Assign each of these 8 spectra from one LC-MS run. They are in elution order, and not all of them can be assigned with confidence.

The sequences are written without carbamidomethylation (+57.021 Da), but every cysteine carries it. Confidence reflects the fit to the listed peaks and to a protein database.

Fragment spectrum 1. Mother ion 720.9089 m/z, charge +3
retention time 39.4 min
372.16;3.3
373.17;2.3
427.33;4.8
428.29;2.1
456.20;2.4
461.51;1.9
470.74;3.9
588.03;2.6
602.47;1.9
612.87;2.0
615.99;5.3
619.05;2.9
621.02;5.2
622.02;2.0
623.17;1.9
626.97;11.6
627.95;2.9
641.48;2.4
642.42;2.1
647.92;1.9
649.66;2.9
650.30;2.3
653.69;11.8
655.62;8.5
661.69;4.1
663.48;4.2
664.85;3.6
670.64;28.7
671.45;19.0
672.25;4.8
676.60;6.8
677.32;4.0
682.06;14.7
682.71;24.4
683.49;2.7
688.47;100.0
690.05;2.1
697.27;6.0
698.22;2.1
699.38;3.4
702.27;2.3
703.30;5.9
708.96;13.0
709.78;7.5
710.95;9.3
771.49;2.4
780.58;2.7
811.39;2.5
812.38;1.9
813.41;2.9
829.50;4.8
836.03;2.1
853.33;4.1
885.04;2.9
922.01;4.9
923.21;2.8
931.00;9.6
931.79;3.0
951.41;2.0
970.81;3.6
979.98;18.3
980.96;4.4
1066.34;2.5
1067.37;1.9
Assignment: AMGDEDS[Phospho]GDS[Phospho]DTS[Phospho]PKPSPK
ID confidence: 0.40
Other contenders: AMGDEDS[Phospho]GDSDTS[Phospho]PKPS[Phospho]PK - 0.10; AMGDEDSGDS[Phospho]DT[Phospho]S[Phospho]PKPSPK - 0.10; AMGDEDSGDS[Phospho]DTS[Phospho]PKPS[Phospho]PK - 0.10
The peaks do not settle the modification site.
Neutral mass: 2159.705 Da
Labelled peaks, taking the likeliest candidate: 829.50 (y14 2+), 979.98 (y17 2+), 931.00 (y17-H3PO4 2+), 653.69 (y17 3+ or y6)

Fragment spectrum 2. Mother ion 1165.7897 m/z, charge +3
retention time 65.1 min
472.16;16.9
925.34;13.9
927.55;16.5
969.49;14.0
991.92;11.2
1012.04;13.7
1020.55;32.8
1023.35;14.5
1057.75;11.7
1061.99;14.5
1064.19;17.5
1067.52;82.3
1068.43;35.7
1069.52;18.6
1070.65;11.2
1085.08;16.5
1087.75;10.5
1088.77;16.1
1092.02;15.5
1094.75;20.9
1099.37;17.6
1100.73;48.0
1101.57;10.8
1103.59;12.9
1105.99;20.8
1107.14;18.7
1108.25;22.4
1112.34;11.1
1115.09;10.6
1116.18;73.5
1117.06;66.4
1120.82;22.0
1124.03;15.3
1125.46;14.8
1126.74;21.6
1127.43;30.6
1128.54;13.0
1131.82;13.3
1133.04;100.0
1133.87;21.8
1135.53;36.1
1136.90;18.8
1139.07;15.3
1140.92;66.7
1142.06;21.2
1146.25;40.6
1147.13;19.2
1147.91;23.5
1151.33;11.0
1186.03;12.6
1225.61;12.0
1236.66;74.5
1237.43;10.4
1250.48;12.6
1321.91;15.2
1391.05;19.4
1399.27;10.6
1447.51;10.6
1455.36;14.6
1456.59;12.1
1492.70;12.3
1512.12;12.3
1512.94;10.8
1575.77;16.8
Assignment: GSAES[Phospho]PDEGITTTEGEGECEQT[Phospho]PEELEPVEK as its M+1 isotope
ID confidence: 0.75
Other contenders: GS[Phospho]AESPDEGITTTEGEGECEQT[Phospho]PEELEPVEK as its M+1 isotope - 0.15
The peaks do not settle the modification site.
Species: Mus musculus
Neutral mass: 3494.347 Da (M+1 peak)
Labelled peaks, taking the likeliest candidate: 472.16 (y4), 1250.48 (y10), 927.55 (y15 2+), 991.92 (y16 2+), 1020.55 (y17 2+), 1085.08 (y18 2+), 1135.53 (y19 2+), 1186.03 (y20 2+), 1236.66 (y21 2+), 1321.91 (y23 2+), 1575.77 (y27 2+), 1023.35 (b10), 1225.61 (b12), 1455.36 (b14), 1391.05 (b25 2+), 1447.51 (b26 2+), 925.34 (b10-H3PO4), 1127.43 (b12-H3PO4), 1133.04 (parent-H3PO4 3+), 1128.54 (b12-H3PO4 isotope)

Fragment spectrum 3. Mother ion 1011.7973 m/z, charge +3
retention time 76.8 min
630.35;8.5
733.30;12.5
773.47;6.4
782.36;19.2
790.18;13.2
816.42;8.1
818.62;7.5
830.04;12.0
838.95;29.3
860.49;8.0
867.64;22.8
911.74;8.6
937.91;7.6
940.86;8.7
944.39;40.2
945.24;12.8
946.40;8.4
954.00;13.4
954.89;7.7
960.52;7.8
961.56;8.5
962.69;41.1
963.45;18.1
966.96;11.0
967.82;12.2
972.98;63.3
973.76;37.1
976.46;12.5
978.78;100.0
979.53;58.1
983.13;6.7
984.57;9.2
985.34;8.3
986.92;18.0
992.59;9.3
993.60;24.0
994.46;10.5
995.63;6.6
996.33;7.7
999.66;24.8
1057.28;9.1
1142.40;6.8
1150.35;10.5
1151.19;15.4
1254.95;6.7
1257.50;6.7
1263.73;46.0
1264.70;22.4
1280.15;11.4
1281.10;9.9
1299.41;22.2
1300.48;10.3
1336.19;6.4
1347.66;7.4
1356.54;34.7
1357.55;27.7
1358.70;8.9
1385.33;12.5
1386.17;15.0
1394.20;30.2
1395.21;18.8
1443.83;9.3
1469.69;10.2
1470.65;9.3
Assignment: DSHS[Phospho]PEGSTATYHLLGPQEEGEGVLDVK as its M+1 isotope
ID confidence: 0.45
Other contenders: DSHSPEGS[Phospho]TATYHLLGPQEEGEGVLDVK as its M+1 isotope - 0.20; DS[Phospho]HSPEGSTATYHLLGPQEEGEGVLDVK as its M+1 isotope - 0.15; DSHSPEGST[Phospho]ATYHLLGPQEEGEGVLDVK as its M+1 isotope - 0.05
The peaks do not settle the modification site.
Species: Mus musculus
Neutral mass: 3032.370 Da (M+1 peak)
Labelled peaks, taking the likeliest candidate: 630.35 (y6), 816.42 (y8), 1299.41 (y12), 1356.54 (y13), 1469.69 (y14), 860.49 (y16 2+), 992.59 (y18 2+), 1263.73 (y24 2+), 944.39 (y26 3+), 972.98 (y27 3+), 790.18 (b7), 1150.35 (b11), 782.36 (b14 2+), 838.95 (b15 2+), 867.64 (b16 2+), 979.53 (b18 2+), 1280.15 (b24 2+), 1394.20 (b26 2+), 1443.83 (b27 2+), 962.69 (b27 3+), 773.47 (b14-H2O 2+), 818.62 (b16-H3PO4 2+), 733.30 (b14-H3PO4 2+ or b6), 978.78 (parent-H3PO4 3+), 1300.48 (y12 isotope), 1357.55 (y13 isotope), 1470.65 (y14 isotope)

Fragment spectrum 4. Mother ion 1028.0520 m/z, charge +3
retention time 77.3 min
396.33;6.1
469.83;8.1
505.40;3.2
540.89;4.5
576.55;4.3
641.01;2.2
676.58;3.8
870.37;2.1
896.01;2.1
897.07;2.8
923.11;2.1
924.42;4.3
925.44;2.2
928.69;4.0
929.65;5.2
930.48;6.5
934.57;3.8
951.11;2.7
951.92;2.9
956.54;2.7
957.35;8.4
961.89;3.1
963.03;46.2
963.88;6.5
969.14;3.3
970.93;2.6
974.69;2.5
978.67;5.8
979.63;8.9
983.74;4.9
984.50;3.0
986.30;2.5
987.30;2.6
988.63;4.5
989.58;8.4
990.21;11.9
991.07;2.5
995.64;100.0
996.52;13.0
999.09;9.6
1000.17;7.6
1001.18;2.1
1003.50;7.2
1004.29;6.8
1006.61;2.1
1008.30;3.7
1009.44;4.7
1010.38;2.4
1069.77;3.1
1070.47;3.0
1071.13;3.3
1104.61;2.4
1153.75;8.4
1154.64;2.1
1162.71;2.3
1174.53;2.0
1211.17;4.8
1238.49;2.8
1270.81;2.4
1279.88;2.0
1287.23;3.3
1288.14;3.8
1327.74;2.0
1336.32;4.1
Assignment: AQNS[Phospho]T[Phospho]DS[Phospho]AAEEEEEAEAAAFPEAYRR
ID confidence: 0.90
Theoretical neutral mass: 3081.1315 Da
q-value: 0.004
Species: Mus musculus
Neutral mass: 3081.134 Da
Labelled peaks: 469.83 (y7 2+), 1009.44 (y8), 934.57 (y16 2+), 999.09 (y17 2+), 1153.75 (y20 2+), 990.21 (y17-H2O 2+), 1104.61 (y20-H3PO4 2+), 957.35 (b16-H2O 2+), 995.64 (parent-H3PO4 3+), 1010.38 (y8 isotope)

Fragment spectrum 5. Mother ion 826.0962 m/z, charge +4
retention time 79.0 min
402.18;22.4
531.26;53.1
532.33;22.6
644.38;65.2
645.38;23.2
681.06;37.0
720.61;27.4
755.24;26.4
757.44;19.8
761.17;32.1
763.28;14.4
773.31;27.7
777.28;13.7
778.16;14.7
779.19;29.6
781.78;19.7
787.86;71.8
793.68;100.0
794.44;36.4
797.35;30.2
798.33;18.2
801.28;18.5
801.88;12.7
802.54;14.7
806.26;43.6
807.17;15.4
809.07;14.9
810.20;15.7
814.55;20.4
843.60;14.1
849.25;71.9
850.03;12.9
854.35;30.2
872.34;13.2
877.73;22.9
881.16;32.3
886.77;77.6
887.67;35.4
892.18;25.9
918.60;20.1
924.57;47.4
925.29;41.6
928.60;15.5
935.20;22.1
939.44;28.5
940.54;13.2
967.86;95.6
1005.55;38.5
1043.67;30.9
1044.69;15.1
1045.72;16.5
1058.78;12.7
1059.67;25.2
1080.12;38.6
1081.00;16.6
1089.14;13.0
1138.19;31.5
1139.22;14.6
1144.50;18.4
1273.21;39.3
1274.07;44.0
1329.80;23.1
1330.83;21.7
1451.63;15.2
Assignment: no peptide assigned
Neutral mass: 3300.356 Da

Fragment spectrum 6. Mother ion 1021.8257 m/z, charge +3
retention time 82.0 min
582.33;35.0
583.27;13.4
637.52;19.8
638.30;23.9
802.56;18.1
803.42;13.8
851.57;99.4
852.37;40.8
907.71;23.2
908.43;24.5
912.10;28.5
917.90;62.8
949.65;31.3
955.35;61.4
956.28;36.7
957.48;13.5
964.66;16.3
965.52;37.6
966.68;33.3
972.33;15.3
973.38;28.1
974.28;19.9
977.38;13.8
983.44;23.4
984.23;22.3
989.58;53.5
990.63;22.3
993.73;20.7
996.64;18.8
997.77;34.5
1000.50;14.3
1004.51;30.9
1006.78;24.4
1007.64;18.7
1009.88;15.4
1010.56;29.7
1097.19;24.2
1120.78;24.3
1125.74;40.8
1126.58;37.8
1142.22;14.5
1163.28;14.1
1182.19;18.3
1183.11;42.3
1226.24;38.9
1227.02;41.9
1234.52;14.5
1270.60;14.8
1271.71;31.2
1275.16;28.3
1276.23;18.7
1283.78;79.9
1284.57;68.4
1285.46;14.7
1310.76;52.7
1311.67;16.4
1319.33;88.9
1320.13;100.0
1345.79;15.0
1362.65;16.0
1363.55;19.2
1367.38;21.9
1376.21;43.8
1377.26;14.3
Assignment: SLLLADSNGYTNLPDVVQPSHS[Phospho]PTENSK
ID confidence: 0.55
Other contenders: SLLLADSNGYTNLPDVVQPS[Phospho]HSPTENSK - 0.15; SLLLADSNGYTNLPDVVQPSHSPTENS[Phospho]K - 0.10; SLLLADSNGYTNLPDVVQPSHSPT[Phospho]ENSK - 0.05
The peaks do not settle the modification site.
Species: Mus musculus
Neutral mass: 3062.455 Da
Labelled peaks, taking the likeliest candidate: 1163.28 (y10), 582.33 (y10 2+), 851.57 (y15 2+), 1097.19 (y19 2+), 1125.74 (y20 2+), 1226.24 (y22 2+), 1283.78 (y23 2+), 1319.33 (y24 2+), 955.35 (y26 3+), 1362.65 (b13), 802.56 (y15-H3PO4 2+ or y14 2+), 989.58 (parent-H3PO4 3+)

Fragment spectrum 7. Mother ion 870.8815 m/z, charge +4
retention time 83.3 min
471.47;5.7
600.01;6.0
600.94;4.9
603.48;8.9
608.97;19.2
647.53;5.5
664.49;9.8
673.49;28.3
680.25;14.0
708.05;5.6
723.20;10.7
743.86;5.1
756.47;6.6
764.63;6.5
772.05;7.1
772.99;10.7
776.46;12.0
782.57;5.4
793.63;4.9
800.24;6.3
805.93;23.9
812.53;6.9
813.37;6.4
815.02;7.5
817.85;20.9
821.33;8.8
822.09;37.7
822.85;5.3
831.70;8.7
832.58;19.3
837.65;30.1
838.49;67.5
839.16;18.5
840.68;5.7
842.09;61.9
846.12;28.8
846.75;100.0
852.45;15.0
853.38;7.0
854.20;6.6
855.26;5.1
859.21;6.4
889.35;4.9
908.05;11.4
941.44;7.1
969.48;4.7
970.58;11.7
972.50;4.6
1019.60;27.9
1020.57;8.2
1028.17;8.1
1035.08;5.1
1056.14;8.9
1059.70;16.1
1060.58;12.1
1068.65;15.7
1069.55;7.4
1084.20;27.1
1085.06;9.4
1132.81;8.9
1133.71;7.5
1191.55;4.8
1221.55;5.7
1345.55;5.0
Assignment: RDTSSNDINGGVEPTPS[Phospho]TVST[Phospho]PS[Phospho]PSADLLGLR
ID confidence: 0.15
Other contenders: RDTSSNDINGGVEPT[Phospho]PSTVST[Phospho]PS[Phospho]PSADLLGLR - 0.10; RDTSSNDINGGVEPTPSTVS[Phospho]T[Phospho]PS[Phospho]PSADLLGLR - 0.10; RDTSSNDINGGVEPTPS[Phospho]TVS[Phospho]TPS[Phospho]PSADLLGLR - 0.05
The peaks do not settle the modification site.
Neutral mass: 3479.497 Da
Labelled peaks, taking the likeliest candidate: 941.44 (y9), 471.47 (y9 2+), 603.48 (y11 2+), 837.65 (y15 2+), 969.48 (y17 2+), 1068.65 (y19 2+), 1132.81 (y20 2+), 776.46 (b7), 889.35 (b8), 608.97 (b12 2+), 1345.55 (b13), 673.49 (b13 2+), 821.33 (b16 2+), 1084.20 (y20-H3PO4 2+), 1221.55 (b23-H3PO4 2+), 846.75 (parent-H3PO4 4+)

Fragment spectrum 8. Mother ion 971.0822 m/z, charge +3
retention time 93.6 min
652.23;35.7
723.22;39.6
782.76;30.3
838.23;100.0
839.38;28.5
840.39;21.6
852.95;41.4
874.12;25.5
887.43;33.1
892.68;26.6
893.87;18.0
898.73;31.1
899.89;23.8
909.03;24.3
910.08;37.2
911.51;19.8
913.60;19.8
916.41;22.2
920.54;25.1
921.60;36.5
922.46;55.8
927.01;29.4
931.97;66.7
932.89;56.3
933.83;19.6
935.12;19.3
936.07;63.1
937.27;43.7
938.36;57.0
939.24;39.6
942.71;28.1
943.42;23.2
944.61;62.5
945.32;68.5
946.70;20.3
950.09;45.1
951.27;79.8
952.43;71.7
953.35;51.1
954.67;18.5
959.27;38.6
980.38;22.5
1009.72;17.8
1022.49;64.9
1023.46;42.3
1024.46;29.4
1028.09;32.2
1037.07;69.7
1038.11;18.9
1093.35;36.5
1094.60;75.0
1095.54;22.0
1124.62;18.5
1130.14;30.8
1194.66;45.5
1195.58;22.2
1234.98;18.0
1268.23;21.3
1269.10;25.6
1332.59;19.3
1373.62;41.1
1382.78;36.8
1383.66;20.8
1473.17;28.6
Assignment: SEPSS[Phospho]PDHGSSAIEQDLAALDAEM[Oxidation]TQK as its M+1 isotope
ID confidence: 0.45
Other contenders: SEPS[Phospho]SPDHGSSAIEQDLAALDAEM[Oxidation]TQK as its M+1 isotope - 0.15; S[Phospho]EPSSPDHGSSAIEQDLAALDAEM[Oxidation]TQK as its M+1 isotope - 0.15; SEPSSPDHGSS[Phospho]AIEQDLAALDAEM[Oxidation]TQK as its M+1 isotope - 0.10
The peaks do not settle the modification site.
Neutral mass: 2910.225 Da (M+1 peak)
Labelled peaks, taking the likeliest candidate: 652.23 (y5), 723.22 (y6), 838.23 (y7), 951.27 (y8), 1022.49 (y9), 1093.35 (y10), 898.73 (y25 3+), 1332.59 (b13), 852.95 (b16 2+), 945.32 (b18 2+), 980.38 (b19 2+), 1037.07 (b20 2+), 1094.60 (b21 2+), 1130.14 (b22 2+), 1194.66 (b23 2+), 1268.23 (b24 2+), 1382.78 (b26 2+), 938.36 (parent-H3PO4 3+), 839.38 (y7 isotope), 1023.46 (y9 isotope)

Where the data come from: Organism of origin: Mus musculus. Protein digestion was performed with trypsin. MS instrument: LTQ Orbitrap Elite | fragmentation: CID. Low-resolution MS/MS; allow 0.5 m/z on fragment masses.